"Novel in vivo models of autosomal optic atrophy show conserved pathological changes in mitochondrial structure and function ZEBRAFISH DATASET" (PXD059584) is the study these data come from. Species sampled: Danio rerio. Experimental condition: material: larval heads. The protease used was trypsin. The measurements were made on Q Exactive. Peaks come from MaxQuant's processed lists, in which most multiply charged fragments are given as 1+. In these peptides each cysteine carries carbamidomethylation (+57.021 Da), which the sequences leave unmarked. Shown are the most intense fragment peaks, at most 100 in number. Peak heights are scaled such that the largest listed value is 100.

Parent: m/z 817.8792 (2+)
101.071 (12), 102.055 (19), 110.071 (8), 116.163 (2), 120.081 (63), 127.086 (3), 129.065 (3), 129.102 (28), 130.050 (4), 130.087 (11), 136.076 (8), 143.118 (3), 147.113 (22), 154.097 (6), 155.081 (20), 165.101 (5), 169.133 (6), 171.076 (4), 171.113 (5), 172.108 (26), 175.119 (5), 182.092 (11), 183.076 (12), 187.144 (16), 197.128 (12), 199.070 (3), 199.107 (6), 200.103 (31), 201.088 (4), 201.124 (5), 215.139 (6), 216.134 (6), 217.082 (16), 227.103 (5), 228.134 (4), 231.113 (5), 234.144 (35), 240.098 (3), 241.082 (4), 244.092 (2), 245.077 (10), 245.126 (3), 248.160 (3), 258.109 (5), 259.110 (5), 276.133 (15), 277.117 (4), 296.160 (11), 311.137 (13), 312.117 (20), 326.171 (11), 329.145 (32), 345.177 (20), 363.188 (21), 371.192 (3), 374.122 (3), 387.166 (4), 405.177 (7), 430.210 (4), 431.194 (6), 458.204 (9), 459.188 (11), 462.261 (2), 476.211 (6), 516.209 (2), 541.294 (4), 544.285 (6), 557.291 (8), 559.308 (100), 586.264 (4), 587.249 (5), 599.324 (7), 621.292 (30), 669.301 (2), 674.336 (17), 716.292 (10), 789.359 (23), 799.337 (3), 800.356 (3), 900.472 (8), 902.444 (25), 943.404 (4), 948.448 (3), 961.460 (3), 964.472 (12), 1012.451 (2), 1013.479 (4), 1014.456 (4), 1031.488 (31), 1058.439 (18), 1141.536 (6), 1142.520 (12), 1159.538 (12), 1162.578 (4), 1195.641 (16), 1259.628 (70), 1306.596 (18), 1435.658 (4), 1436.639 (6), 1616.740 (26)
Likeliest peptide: QAEFQELDDPVESK (prob. 99%)
Modified residues: none; Chemical formula: C70H107N17O28; Calculated mass: 1633.7471 Da; Mass error: -2.0 ppm; Matched intensity: 66%; Bond coverage: 12 of 13; Organism: Danio rerio; Neutral mass: 1633.744 Da
Peak labels:
559.308  y5+
120.081  immonium F
234.144  y2+
329.145  b3+
200.103  b2+
1031.488  y9+
129.102  y1-H2O+
172.108  a2+
902.444  y8+
789.359  y7+
147.113  y1+
363.188  y3+
345.177  y3-H2O+
312.117  b3-NH3+
102.055  immonium E
1058.439  b9-H2O+
674.336  y6+
217.082  internal-ES
276.133  internal-FQ
311.137  b3-H2O+
101.071  a1+
183.076  b2-NH3+
1142.520  y10-NH3+
197.128  internal-PV
1159.538  y10+
130.087  y1-NH3+
182.092  b2-H2O+
326.171  internal-PVE
459.188  b4-NH3+
716.292  b6-NH3+
458.204  b4-H2O+
405.177  internal-EFQ
216.134  y2-H2O+
1141.536  y10-H2O+
476.211  b4+
169.133  internal-PV-CO
259.110  internal-EF-H2O
258.109  internal-QE
587.249  b5-NH3+
277.117  internal-EF
541.294  y5-H2O+
387.166  internal-EFQ-H2O
1435.658  y12+
1014.456  y9-NH3+
201.088  internal-AE
586.264  b5-H2O+
943.404  b8-H2O+
1013.479  y9-H2O+
199.070  internal-ES-H2O
371.192  internal-QEL
240.098  internal-QE-H2O
462.261  y4+